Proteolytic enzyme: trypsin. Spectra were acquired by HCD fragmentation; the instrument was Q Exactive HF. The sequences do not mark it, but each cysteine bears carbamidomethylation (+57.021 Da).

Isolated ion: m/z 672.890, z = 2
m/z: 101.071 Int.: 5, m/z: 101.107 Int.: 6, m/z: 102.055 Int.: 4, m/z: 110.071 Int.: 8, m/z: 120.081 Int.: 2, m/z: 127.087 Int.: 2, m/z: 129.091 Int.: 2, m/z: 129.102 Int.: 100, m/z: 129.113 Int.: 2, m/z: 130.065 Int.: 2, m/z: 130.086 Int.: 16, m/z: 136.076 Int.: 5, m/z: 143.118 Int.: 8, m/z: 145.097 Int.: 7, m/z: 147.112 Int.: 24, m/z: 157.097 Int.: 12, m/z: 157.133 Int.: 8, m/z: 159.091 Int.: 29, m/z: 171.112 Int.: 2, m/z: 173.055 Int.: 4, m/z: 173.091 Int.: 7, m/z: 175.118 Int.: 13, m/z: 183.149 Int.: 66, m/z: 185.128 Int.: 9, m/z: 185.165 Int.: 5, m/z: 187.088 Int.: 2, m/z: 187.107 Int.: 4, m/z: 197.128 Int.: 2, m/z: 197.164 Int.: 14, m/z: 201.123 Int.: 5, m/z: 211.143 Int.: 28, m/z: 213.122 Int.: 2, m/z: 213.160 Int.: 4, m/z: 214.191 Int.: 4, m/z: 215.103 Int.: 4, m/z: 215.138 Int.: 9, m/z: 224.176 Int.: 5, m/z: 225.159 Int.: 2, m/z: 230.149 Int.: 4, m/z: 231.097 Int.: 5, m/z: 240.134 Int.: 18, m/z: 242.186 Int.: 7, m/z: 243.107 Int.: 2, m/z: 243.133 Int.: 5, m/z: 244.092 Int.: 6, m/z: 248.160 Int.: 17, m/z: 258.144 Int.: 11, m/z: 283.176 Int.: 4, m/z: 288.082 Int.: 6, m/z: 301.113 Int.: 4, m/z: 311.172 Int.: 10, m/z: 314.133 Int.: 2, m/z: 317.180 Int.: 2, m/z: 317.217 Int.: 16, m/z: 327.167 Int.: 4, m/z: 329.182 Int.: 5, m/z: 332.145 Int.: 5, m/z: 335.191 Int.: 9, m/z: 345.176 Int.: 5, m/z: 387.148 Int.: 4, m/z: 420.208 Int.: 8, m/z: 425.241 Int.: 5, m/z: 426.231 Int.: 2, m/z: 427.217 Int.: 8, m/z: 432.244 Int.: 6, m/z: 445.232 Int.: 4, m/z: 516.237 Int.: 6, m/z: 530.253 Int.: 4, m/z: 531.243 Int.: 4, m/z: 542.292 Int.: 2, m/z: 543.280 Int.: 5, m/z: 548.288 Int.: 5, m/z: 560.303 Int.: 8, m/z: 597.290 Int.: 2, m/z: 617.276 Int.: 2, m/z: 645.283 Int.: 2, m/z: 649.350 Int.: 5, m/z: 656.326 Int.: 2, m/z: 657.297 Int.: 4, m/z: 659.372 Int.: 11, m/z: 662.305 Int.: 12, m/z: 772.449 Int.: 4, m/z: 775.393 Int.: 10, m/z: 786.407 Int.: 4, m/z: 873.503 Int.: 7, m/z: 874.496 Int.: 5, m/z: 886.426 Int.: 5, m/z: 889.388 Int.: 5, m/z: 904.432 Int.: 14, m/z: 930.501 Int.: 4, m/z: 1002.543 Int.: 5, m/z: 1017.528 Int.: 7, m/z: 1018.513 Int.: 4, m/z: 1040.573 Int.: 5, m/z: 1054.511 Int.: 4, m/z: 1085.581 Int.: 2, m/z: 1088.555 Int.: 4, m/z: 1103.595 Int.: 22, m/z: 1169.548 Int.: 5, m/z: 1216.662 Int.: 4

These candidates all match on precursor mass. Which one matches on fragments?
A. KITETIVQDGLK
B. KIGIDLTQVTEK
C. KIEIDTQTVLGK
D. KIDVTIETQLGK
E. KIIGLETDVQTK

A

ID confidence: very strong
Peak assignments:
  101.071 Q immonium
  101.107 a1
  102.055 E immonium
  129.102 y1-H2O
  130.086 y1-NH3
  147.112 y1
  214.191 a2
  224.176 b2-H2O
  225.159 b2-NH3
  242.186 b2
  301.113 int. QDG
  314.133 int. TET-H2O
  317.217 y3
  332.145 int. TET
  335.191 b6-NH3^2
  432.244 y4
  542.292 y5-H2O
  543.280 y5-NH3
  560.303 y5
  659.372 y6
  772.449 y7
  873.503 y8
  1002.543 y9
  1085.581 b10
  1103.595 y10